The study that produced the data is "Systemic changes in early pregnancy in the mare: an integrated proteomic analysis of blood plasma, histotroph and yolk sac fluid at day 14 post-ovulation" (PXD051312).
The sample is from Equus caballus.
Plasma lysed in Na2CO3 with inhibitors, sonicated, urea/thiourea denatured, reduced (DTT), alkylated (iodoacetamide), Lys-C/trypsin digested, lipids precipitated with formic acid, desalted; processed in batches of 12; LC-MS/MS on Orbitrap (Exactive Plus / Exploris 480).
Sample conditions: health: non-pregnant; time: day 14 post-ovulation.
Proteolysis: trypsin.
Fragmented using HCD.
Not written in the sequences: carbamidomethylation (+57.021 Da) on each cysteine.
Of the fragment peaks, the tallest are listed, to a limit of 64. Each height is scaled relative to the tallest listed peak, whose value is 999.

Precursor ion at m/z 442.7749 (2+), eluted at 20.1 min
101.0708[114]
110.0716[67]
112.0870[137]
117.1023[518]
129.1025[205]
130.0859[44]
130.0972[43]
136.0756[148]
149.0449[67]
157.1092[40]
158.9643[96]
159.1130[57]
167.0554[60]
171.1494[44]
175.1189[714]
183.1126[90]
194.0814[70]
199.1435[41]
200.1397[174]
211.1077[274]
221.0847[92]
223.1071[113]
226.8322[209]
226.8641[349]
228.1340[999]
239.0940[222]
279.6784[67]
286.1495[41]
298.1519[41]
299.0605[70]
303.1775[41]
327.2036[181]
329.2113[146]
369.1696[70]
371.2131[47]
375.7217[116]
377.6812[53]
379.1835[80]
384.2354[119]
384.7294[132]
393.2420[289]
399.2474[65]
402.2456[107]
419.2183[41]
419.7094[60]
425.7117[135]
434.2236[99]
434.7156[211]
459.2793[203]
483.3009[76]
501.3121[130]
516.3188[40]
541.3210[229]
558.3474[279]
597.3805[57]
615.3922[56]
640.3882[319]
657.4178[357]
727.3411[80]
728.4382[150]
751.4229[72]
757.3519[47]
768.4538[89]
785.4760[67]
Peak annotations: 101.0708 [immonium Q] | 112.0870 [immonium R-NH3] | 157.1092 [y_1-H2O] | 171.1494 [internal-VV-CO] | 175.1189 [y_1] | 199.1435 [internal-VV] | 200.1397 [a_2] | 211.1077 [b_2-NH3] | 228.1340 [b_2] | 279.6784 [y_5(2+)] | 327.2036 [b_3] | 329.2113 [y_6(2+)] | 371.2131 [y_3-NH3] | 384.2354 [internal-VAGR] | 384.7294 [y_7-NH3(2+)] | 393.2420 [y_7(2+)] | 459.2793 [y_4] | 541.3210 [y_5-NH3] | 558.3474 [y_5] | 640.3882 [y_6-NH3] | 657.4178 [y_6] | 768.4538 [y_7-NH3] | 785.4760 [y_7]
Putative peptide: VQVVAGRR
P(correct): 0.98
Runners-up: n/a
Modified residues: none | Mass error: +0.1 ppm | Share of listed intensity explained: 54% | Bonds covered: 5 of 7 | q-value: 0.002 | Source protein: Thiol proteinase inhibitor (KNG1, A0A5F5PUE2) | Organism: Equus caballus | Specificity: one end was not made by the enzyme | Order not fixed by the main ion series: A5-R7